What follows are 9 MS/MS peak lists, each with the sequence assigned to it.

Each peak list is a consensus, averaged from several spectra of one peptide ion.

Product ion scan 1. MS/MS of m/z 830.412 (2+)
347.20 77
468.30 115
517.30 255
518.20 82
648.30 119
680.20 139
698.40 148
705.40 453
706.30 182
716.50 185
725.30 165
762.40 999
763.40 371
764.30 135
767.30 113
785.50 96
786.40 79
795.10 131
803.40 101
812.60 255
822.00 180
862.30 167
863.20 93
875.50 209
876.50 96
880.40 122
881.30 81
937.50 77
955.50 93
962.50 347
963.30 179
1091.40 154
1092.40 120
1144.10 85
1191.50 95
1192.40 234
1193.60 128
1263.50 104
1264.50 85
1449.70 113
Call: PIWATESIGGMGLDGR
Est. probability: 0.99
Modifications: none; Calculated monoisotopic mass: 1658.8086 Da; Matched intensity: 71%; Backbone bonds with an ion: 11 of 15; Species: Escherichia coli
Annotation: {"y3": 347.20, "y5": 517.30, "y6": 648.30, "y7": 705.40, "y8": 762.40, "y9": 875.50, "y10": 962.50, "y11": 1091.40, "y13": 1263.50, "y14": 1449.70, "y14²⁺": 725.30, "b4": 468.30, "b6": 698.40, "b7": 785.50, "b9": 955.50, "y14-H2O²⁺": 716.50, "b7-H2O": 767.30, "b8-H2O": 880.40, "b9-H2O": 937.50, "y5 13C": 518.20, "y7 13C": 706.30, "y8 13C": 763.40, "y9 13C": 876.50, "b8-H2O 13C": 881.30, "y11 13C": 1092.40, "y13 13C": 1264.50}

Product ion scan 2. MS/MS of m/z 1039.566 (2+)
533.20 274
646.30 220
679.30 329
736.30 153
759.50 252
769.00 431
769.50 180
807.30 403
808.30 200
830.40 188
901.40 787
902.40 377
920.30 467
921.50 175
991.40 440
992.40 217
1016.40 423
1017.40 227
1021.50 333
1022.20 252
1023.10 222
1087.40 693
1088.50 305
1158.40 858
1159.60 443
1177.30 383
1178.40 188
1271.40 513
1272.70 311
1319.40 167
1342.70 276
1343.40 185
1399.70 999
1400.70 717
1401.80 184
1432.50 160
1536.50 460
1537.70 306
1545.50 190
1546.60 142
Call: VLESLHGALAADAALLSAAER
Est. probability: 0.99
Modifications: none; Calculated monoisotopic mass: 2077.1168 Da; Matched intensity: 87%; Backbone bonds with an ion: 12 of 20; Species: Escherichia coli
Annotation: {"y5": 533.20, "y6": 646.30, "y7": 759.50, "y8": 830.40, "y9": 901.40, "y10": 1016.40, "y11": 1087.40, "y12": 1158.40, "y13": 1271.40, "y14": 1342.70, "y15": 1399.70, "y16": 1536.50, "y16²⁺": 769.00, "b6": 679.30, "b7": 736.30, "b8": 807.30, "b9": 920.30, "b10": 991.40, "b12": 1177.30, "b14": 1319.40, "b15": 1432.50, "b16": 1545.50, "b8 13C": 808.30, "y9 13C": 902.40, "b10 13C": 992.40, "y10 13C": 1017.40, "y11 13C": 1088.50, "y12 13C": 1159.60, "b12 13C": 1178.40, "y15 13C": 1400.70, "y16 13C": 1537.70, "b16 13C": 1546.60}

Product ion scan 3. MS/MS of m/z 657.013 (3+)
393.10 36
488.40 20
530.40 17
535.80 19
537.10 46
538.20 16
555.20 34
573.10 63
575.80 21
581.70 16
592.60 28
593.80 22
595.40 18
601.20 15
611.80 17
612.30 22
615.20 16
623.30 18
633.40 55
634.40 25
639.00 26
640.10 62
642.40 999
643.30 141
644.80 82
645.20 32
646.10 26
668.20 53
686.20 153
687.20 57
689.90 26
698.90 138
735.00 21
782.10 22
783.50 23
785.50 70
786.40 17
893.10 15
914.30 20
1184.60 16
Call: TTADLALPGSQEPAEVTLR
Est. probability: 0.90
Modifications: none; Calculated monoisotopic mass: 1968.0164 Da; Matched intensity: 65%; Backbone bonds with an ion: 5 of 18; Species: Escherichia coli
Annotation: {"y7": 785.50, "y7²⁺": 393.10, "y8": 914.30, "y12²⁺": 642.40, "y13²⁺": 698.90, "b6": 573.10, "b7": 686.20, "b8": 783.50, "b12": 1184.60, "y13-H2O²⁺": 689.90, "b6-H2O": 555.20, "b7 13C": 687.20, "y7 13C": 786.40}

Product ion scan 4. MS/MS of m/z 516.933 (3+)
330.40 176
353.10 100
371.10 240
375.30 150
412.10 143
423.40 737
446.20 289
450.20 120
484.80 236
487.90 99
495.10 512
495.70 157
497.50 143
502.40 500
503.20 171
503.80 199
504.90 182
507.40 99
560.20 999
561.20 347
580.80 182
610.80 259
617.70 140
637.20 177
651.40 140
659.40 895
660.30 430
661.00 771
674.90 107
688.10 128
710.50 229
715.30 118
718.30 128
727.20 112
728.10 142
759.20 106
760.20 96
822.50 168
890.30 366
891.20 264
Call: VMSAPQLYVGQEAR
Est. probability: 0.90
Modifications: none; Calculated monoisotopic mass: 1547.7766 Da; Matched intensity: 48%; Backbone bonds with an ion: 6 of 13; Species: Escherichia coli
Annotation: {"y3": 375.30, "y5": 560.20, "y6": 659.40, "y6²⁺": 330.40, "y7": 822.50, "y7²⁺": 412.10, "y10²⁺": 580.80, "b7": 727.20, "b8": 890.30, "b9²⁺": 495.10, "b13²⁺": 688.10, "b4-H2O": 371.10, "y5 13C": 561.20, "y6 13C": 660.30, "b8 13C": 891.20}

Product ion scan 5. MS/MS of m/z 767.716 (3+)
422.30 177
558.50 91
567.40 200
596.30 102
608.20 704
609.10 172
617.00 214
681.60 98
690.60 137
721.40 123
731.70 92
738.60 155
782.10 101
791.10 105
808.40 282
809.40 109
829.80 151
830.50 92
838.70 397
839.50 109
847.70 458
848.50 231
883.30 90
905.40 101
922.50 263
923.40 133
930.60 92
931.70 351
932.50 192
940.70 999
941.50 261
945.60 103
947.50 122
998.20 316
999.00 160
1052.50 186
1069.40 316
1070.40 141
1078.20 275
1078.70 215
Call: QHTVTPIAVGEVFNSIWDC(+57.02)K
Est. probability: 0.99
Modifications: carbamidomethylation on C19; Calculated monoisotopic mass: 2300.1260 Da; Matched intensity: 80%; Backbone bonds with an ion: 8 of 19; Species: Escherichia coli
Annotation: {"y3": 422.30, "y4": 608.20, "y5": 721.40, "y6": 808.40, "y7": 922.50, "y8": 1069.40, "b9": 947.50, "b12²⁺": 617.00, "b13²⁺": 690.60, "b15²⁺": 791.10, "b16²⁺": 847.70, "b17²⁺": 940.70, "b18²⁺": 998.20, "y7-NH3": 905.40, "y8-NH3": 1052.50, "b8-H2O": 830.50, "b9-NH3": 930.60, "b11-H2O²⁺": 558.50, "b13-H2O²⁺": 681.60, "b14-H2O²⁺": 738.60, "b15-H2O²⁺": 782.10, "b16-H2O²⁺": 838.70, "b17-H2O²⁺": 931.70, "b5 or b11²⁺": 567.40, "b19²⁺ or y19-H2O²⁺": 1078.20, "y4 13C": 609.10, "y6 13C": 809.40, "y7 13C": 923.40, "y8 13C": 1070.40}

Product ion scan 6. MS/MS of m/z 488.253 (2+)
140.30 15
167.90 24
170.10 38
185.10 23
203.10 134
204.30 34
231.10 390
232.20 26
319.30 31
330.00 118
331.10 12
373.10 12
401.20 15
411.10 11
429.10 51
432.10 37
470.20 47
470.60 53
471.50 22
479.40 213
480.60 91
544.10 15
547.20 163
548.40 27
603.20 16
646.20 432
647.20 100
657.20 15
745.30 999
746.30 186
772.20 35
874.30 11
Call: TEVVDIDGK
Est. probability: 0.99
Modifications: none; Calculated monoisotopic mass: 974.4920 Da; Matched intensity: 85%; Backbone bonds with an ion: 6 of 8; Species: Escherichia coli
Annotation: {"y4": 432.10, "y5": 547.20, "y6": 646.20, "y7": 745.30, "b2": 231.10, "b3": 330.00, "b4": 429.10, "b5": 544.10, "b6": 657.20, "b7": 772.20, "b4-H2O": 411.10, "a2": 203.10, "prec-H2O²⁺": 479.40, "y6 13C": 647.20, "y7 13C": 746.30}

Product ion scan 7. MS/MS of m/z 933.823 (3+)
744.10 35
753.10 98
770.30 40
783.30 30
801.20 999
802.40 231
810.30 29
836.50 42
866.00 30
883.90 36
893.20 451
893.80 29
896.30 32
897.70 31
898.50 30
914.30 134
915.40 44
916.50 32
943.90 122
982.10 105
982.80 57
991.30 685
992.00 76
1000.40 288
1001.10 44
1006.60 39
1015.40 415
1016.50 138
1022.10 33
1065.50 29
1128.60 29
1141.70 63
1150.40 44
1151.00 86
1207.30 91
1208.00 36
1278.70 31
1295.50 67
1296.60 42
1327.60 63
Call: SSVILGNVGNQLLTM(+15.99)QITLPADDQQK
Est. probability: 0.90
Modifications: oxidation on M15; Calculated monoisotopic mass: 2798.4484 Da; Matched intensity: 77%; Backbone bonds with an ion: 9 of 25; Species: Escherichia coli
Annotation: {"y7": 801.20, "y8": 914.30, "y9": 1015.40, "y10": 1128.60, "y13²⁺": 753.10, "y15²⁺": 866.00, "y21²⁺": 1151.00, "y22²⁺": 1207.30, "b8": 770.30, "b16²⁺": 836.50, "b17²⁺": 893.20, "b18²⁺": 943.90, "b19²⁺": 1000.40, "y7-H2O": 783.30, "y8-H2O": 896.30, "b9-NH3": 810.30, "b19-H2O²⁺": 991.30, "y8 13C": 915.40, "y9 13C": 1016.50}

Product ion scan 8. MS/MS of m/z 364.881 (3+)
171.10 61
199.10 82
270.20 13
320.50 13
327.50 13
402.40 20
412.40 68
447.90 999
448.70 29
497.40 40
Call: VVALGGGHGLGR
Est. probability: 0.90
Modifications: none; Calculated monoisotopic mass: 1091.6200 Da; Matched intensity: 88%; Backbone bonds with an ion: 3 of 11; Species: Escherichia coli
Annotation: {"y4": 402.40, "y10²⁺": 447.90, "b2": 199.10, "b3": 270.20, "a2": 171.10}

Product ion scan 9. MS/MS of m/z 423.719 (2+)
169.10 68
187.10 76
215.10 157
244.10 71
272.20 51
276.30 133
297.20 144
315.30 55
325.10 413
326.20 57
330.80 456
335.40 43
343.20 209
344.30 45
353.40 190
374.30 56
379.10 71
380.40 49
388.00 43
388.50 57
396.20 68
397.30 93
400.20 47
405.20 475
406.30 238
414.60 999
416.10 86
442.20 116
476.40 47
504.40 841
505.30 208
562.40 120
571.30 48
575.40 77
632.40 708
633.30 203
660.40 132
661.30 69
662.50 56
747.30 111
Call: VDGAVETR
Est. probability: 0.99
Modifications: none; Calculated monoisotopic mass: 845.4243 Da; Matched intensity: 70%; Backbone bonds with an ion: 6 of 7; Species: Escherichia coli
Annotation: {"y2": 276.30, "y3": 405.20, "y4": 504.40, "y5": 575.40, "y6": 632.40, "y7": 747.30, "y7²⁺": 374.30, "b2": 215.10, "b3": 272.20, "b4": 343.20, "b5": 442.20, "b6": 571.30, "b4-H2O": 325.10, "a2": 187.10, "a3": 244.10, "a4": 315.30, "prec-H2O²⁺": 414.60, "y4 13C": 505.30, "y6 13C": 633.30}

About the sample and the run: The sample was taken from Escherichia coli. Fragment ions were generated by CID. Fragment masses are of low resolution, good to about 0.5 m/z.